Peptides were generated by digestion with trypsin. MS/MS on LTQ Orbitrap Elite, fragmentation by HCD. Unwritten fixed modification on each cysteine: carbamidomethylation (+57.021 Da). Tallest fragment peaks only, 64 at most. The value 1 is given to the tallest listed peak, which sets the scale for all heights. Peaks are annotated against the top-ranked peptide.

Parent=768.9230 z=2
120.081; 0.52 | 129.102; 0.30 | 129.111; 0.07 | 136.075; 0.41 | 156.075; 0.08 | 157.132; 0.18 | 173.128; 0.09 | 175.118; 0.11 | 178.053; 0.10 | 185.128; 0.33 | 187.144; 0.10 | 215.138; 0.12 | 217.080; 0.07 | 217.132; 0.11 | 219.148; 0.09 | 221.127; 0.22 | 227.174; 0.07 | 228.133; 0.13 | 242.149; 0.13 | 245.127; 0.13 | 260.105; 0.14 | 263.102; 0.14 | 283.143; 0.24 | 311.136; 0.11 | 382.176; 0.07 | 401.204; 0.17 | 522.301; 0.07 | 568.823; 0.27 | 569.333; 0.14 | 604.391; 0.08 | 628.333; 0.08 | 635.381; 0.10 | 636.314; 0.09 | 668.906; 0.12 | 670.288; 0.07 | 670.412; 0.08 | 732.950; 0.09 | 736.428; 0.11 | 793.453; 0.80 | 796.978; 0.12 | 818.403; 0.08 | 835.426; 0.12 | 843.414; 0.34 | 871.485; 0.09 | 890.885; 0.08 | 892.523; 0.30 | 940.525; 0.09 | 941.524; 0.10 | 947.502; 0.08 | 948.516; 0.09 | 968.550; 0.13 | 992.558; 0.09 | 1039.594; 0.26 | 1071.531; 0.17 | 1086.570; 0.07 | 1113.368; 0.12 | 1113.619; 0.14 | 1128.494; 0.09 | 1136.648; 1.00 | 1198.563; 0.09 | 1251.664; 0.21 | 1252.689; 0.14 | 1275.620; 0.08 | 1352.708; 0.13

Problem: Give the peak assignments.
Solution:
m/z 120.081: imm. F
m/z 157.132: a2
m/z 175.118: y1
m/z 185.128: b2
m/z 187.144: internal TL-CO
m/z 215.138: internal TL
m/z 217.080: internal TD
m/z 217.132: internal PF-CO
m/z 245.127: internal PF
m/z 401.204: b4
m/z 522.301: y4
m/z 568.823: y10++
m/z 635.381: y5
m/z 736.428: y6
m/z 793.453: y7
m/z 892.523: y8
m/z 1039.594: y9
m/z 1136.648: y10
m/z 1251.664: y11
m/z 1352.708: y12

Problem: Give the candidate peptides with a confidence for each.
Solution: IATDPFVGTLTFVR (prob. 99%)